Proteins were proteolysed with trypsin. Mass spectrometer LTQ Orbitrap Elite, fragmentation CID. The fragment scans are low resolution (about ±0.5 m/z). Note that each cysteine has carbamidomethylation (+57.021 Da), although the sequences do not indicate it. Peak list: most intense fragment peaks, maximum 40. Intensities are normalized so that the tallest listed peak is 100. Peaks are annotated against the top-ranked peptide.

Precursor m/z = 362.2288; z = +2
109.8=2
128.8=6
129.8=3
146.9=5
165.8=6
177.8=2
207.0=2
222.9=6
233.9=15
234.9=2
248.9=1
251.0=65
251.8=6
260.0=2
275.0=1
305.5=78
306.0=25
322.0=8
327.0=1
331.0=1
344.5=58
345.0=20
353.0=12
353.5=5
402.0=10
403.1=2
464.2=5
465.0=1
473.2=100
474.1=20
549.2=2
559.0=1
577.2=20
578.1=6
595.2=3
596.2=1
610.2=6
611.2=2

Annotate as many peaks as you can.
  146.9 y1
  222.9 a2
  251.0 b2
  260.0 y2
  305.5 y6^2
  322.0 b3
  353.0 parent-H2O^2
  402.0 y4
  403.1 y4+i
  464.2 b5
  465.0 b5+i
  473.2 y5
  474.1 y5+i
  549.2 a6
  577.2 b6
  578.1 b6+i
  610.2 y6
  611.2 y6+i

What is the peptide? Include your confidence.
LHAAALK (almost certain, 99%)

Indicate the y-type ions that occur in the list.
y1, y2, y4, y5 and y6.